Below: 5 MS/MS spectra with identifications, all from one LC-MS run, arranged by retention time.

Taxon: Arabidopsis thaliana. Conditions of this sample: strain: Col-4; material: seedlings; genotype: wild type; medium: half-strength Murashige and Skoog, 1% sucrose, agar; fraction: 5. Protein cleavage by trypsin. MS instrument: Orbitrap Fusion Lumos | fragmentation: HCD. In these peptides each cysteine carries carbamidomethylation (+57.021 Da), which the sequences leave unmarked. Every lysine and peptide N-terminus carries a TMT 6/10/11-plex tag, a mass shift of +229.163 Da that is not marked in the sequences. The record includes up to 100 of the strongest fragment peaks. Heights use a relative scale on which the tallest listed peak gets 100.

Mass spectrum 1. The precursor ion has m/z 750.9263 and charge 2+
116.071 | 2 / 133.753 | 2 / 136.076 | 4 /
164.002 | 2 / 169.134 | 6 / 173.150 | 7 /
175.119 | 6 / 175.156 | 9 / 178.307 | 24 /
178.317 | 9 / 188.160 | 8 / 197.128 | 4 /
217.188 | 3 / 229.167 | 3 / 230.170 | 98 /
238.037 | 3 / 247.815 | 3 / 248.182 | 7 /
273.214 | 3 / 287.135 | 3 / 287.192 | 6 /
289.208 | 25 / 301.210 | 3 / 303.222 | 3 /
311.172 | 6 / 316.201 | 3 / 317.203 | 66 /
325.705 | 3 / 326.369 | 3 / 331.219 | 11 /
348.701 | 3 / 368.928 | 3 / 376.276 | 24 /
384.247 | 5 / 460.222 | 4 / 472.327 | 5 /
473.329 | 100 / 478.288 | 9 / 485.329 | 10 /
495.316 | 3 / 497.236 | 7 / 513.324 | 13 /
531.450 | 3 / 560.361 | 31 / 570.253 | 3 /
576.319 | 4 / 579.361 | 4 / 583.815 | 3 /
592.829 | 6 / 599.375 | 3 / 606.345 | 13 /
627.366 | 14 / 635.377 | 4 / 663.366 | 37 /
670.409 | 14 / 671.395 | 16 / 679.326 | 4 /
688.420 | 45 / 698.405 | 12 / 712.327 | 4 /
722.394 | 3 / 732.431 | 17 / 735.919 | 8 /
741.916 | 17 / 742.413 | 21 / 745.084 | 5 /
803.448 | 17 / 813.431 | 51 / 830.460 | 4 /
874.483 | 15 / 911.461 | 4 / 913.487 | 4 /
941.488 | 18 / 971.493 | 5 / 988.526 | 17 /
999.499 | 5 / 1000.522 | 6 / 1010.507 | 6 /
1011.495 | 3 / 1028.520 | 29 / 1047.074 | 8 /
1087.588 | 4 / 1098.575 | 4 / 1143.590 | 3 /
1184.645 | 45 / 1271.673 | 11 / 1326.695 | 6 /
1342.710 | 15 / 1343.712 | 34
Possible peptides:
1) SPVNAN(+0.98)QSPK 0.99
Mass error: +2.1 ppm
Matched intensity: 67%
Cleavages seen: 9 of 9
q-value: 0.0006
Observed mass: 1499.838 Da
Residues whose order the peaks leave open: none
Peak identities: y1 = 376.276 | y2 = 473.329 | y3 = 560.361 | y4 = 688.420 | y5 = 803.448 | y6 = 874.483 | y7 = 988.526 | y8 = 1087.588 | y9 = 1184.645 | y9++ = 592.829 | b1 = 317.203 | b3 = 513.324 | b4 = 627.366 | b5 = 698.405 | b6 = 813.431 | b7 = 941.488 | b8 = 1028.520 | y4-H2O = 670.409 | y4-NH3 = 671.395 | y7-NH3 = 971.493 | b3-H2O = 495.316 | b8-H2O = 1010.507 | b8-NH3 = 1011.495 | a1 = 289.208 | a3 = 485.329 | a4 = 599.375 | a8 = 1000.522 | parent-H2O++ = 741.916 | parent-NH3++ = 742.413 | internal-PV-CO = 169.134 | internal-PV = 197.128 | internal-PVN = 311.172 | internal-PVNAN(+0.98) = 497.236 | cleaved tag = 230.170

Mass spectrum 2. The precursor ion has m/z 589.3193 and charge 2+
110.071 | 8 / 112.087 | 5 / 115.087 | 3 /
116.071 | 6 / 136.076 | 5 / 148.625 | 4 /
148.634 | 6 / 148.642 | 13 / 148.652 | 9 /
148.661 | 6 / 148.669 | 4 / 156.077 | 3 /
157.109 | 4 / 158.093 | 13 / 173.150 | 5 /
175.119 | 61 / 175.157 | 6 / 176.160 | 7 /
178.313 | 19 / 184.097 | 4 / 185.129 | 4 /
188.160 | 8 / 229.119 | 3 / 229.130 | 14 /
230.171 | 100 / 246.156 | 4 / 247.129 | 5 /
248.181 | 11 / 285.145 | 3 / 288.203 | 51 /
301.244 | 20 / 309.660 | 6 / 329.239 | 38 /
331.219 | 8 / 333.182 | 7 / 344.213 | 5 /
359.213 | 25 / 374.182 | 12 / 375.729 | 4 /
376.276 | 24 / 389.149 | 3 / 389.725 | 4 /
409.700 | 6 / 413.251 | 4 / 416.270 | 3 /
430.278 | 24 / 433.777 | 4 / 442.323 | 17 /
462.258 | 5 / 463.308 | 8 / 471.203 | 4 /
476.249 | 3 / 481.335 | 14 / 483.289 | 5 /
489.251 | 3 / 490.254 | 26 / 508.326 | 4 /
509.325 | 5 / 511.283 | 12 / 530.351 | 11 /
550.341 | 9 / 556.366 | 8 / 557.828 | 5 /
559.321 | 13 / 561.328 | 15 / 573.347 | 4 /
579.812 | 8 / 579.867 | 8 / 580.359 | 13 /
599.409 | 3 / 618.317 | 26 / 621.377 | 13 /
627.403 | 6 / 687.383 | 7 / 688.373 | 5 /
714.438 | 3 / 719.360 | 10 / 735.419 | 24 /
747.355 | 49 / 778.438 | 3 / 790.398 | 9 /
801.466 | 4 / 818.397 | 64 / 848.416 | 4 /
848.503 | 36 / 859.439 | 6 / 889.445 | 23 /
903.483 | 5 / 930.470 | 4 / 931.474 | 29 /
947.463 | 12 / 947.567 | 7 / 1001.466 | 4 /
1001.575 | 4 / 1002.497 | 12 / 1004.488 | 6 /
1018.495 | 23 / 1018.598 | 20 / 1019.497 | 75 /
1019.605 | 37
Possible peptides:
1) EMQEALAR isolated at M+1 0.99
Matched intensity: 39%
Cleavages seen: 7 of 7
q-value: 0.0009
Observed mass: 1176.624 Da (M+1 peak)
Residues whose order the peaks leave open: none
Peak identities: y1 = 175.119 | y2 = 246.156 | y4 = 430.278 | y5 = 559.321 | y6 = 687.383 | b1 = 359.213 | b2 = 490.254 | b3 = 618.317 | b4 = 747.355 | b5 = 818.397 | b6 = 931.474 | y1-H2O = 157.109 | y1-NH3 = 158.093 | y2-NH3 = 229.130 | y4-NH3 = 413.251 | a1 = 331.219 | a2 = 462.258 | a4 = 719.360 | a5 = 790.398 | a6 = 903.483 | parent-H2O++ = 579.812 | internal-MQE = 389.149 | immonium R-NH3 = 112.087 | cleaved tag = 230.171

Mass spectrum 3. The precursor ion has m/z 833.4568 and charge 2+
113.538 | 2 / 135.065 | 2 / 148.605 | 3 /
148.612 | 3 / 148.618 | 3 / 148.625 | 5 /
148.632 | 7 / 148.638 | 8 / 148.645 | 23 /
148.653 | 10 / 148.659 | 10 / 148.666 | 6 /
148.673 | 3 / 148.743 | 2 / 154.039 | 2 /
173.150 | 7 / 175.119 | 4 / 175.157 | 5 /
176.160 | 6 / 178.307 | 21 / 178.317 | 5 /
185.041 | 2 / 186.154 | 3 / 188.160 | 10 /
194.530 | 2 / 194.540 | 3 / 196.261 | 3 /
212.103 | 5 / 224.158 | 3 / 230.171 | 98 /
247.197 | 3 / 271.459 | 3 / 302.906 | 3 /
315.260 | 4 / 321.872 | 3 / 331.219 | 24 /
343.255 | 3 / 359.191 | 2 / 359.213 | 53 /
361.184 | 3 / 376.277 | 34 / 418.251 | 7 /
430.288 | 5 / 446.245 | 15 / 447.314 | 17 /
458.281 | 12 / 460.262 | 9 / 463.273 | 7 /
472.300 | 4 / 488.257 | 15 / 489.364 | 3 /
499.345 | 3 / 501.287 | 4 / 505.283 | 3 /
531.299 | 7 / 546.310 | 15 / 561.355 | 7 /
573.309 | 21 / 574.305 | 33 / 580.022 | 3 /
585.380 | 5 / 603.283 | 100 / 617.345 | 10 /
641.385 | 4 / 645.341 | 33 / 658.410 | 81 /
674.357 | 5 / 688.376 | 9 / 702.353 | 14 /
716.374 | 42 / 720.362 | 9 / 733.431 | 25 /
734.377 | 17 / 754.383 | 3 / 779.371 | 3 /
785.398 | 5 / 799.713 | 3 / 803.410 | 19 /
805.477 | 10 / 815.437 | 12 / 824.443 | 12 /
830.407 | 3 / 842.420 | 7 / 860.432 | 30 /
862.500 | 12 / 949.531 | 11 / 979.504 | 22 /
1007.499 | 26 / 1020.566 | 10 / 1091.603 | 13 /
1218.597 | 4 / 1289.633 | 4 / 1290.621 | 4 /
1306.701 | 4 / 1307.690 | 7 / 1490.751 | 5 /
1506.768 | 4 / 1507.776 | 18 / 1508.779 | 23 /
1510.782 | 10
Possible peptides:
1) ESQAASGFPNAK isolated at M+1 0.99
Matched intensity: 55%
Cleavages seen: 11 of 11
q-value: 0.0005
Observed mass: 1664.899 Da (M+1 peak)
Residues whose order the peaks leave open: none
Peak identities: y1 = 376.277 | y2 = 447.314 | y3 = 561.355 | y4 = 658.410 | y5 = 805.477 | y6 = 862.500 | y7 = 949.531 | y8 = 1020.566 | y9 = 1091.603 | y9++ = 546.310 | y11 = 1306.701 | b1 = 359.213 | b2 = 446.245 | b3 = 574.305 | b4 = 645.341 | b5 = 716.374 | b6 = 803.410 | b7 = 860.432 | b8 = 1007.499 | b10 = 1218.597 | b11 = 1289.633 | y2-NH3 = 430.288 | y4-NH3 = 641.385 | b6-H2O = 785.398 | b7-H2O = 842.420 | a1 = 331.219 | a2 = 418.251 | a4 = 617.345 | a8 = 979.504 | parent-NH3++ = 824.443 | internal-PN = 212.103 | cleaved tag = 230.171

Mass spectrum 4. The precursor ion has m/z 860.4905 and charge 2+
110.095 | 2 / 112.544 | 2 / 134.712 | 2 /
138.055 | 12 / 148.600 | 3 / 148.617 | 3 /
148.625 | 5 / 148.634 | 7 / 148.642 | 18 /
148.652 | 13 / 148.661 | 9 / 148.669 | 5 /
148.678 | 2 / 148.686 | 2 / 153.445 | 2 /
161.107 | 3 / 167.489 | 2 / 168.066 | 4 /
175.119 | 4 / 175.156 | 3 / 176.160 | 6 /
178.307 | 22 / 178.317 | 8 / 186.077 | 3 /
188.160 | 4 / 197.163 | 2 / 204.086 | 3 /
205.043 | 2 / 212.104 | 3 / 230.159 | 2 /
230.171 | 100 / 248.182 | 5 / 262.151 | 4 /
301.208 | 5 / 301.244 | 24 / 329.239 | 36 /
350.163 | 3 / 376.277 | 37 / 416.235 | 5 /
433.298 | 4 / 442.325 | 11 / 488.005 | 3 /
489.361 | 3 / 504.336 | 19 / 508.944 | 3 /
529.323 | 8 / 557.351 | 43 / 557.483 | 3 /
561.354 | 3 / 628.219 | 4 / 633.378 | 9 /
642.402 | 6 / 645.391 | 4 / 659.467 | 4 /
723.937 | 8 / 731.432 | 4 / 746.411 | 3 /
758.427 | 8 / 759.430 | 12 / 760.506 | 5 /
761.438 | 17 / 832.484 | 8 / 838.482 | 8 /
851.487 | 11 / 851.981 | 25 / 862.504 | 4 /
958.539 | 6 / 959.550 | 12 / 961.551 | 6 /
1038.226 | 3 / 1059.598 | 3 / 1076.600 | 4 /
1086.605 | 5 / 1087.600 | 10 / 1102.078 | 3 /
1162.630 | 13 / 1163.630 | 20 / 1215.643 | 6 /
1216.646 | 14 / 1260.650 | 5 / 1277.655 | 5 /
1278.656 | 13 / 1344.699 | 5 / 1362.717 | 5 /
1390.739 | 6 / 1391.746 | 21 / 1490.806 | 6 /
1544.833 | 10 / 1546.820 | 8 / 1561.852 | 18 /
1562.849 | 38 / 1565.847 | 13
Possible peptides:
1) VLDSNTVQEQK isolated at M+1 0.99
Matched intensity: 52%
Cleavages seen: 8 of 10
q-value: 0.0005
Observed mass: 1718.966 Da (M+1 peak)
Residues whose order the peaks leave open: S4-N5, T6-V7
Peak identities: y1 = 376.277 | y2 = 504.336 | y3 = 633.378 | y4 = 761.438 | y6 = 961.551 | y8 = 1162.630 | y9 = 1277.655 | y10 = 1390.739 | b1 = 329.239 | b2 = 442.325 | b3 = 557.351 | b5 = 758.427 | b7 = 958.539 | b8 = 1086.605 | b9 = 1215.643 | a1 = 301.244 | cleaved tag = 230.171 | b5 13C = 759.430 | b7 13C = 959.550 | b8 13C = 1087.600 | y8 13C = 1163.630 | b9 13C = 1216.646 | y9 13C = 1278.656 | y10 13C = 1391.746

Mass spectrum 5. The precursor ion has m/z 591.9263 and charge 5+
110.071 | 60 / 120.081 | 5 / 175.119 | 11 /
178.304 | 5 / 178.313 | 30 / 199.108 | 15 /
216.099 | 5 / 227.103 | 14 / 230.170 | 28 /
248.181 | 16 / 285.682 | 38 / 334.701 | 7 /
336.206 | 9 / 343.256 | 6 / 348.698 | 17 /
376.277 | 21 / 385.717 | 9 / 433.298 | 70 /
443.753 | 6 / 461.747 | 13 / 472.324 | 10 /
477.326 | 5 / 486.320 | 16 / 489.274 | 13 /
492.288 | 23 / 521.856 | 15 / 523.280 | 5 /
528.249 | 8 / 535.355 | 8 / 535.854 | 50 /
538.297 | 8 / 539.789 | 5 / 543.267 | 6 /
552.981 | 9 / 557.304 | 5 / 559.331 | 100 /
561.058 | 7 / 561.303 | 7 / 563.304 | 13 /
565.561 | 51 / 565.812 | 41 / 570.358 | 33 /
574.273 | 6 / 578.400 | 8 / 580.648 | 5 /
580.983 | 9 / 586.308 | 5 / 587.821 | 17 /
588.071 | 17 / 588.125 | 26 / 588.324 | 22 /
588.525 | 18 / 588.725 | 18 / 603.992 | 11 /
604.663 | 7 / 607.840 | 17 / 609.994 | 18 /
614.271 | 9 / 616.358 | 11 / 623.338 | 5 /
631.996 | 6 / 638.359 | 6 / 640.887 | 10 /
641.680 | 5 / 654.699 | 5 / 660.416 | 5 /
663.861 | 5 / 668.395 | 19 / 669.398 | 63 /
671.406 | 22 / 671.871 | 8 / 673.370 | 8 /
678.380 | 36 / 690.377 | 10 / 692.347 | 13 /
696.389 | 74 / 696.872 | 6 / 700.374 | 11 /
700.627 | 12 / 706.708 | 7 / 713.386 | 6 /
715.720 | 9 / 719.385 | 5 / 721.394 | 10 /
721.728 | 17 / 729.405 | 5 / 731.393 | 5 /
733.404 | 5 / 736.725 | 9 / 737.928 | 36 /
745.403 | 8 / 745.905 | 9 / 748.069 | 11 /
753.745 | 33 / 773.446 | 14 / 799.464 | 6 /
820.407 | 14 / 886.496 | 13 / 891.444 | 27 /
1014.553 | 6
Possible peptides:
1) ITDHPEADKFQSLQSQTHGK isolated at M+1 0.99
Matched intensity: 59%
Cleavages seen: 18 of 19
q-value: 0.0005
Observed mass: 2954.595 Da (M+1 peak)
Residues whose order the peaks leave open: T2-D3
Peak identities: y1 = 376.277 | y2 = 433.298 | y3 = 570.358 | y3++ = 285.682 | y4 = 671.406 | y4++ = 336.206 | y5 = 799.464 | y6 = 886.496 | y6++ = 443.753 | y7 = 1014.553 | y9++ = 607.840 | y10++ = 671.871 | y11++ = 745.403 | y12+++ = 616.358 | y13+++ = 654.699 | y14+++ = 678.380 | y15+++ = 721.394 | y16+++ = 753.745 | y19^5 = 523.280 | b1 = 343.256 | b3 = 559.331 | b4 = 696.389 | b4++ = 348.698 | b6++ = 461.747 | b9++ = 733.404 | b9+++ = 489.274 | b10+++ = 538.297 | b11+++ = 580.983 | b12+++ = 609.994 | b14+++ = 690.377 | b15+++ = 719.385 | a4 = 668.395 | parent-H2O^5 = 588.125 | parent-NH3^5 = 588.324 | internal-PE-CO = 199.108 | internal-QS = 216.099 | internal-PE = 227.103 | internal-EADK = 673.370 | immonium H = 110.071 | immonium F = 120.081 | cleaved tag = 230.170 | parent-NH3^5 13C = 588.525 | parent-NH3^5 13C2 = 588.725 | a4 13C = 669.398 | y15+++ 13C = 721.728 | y11++ 13C = 745.905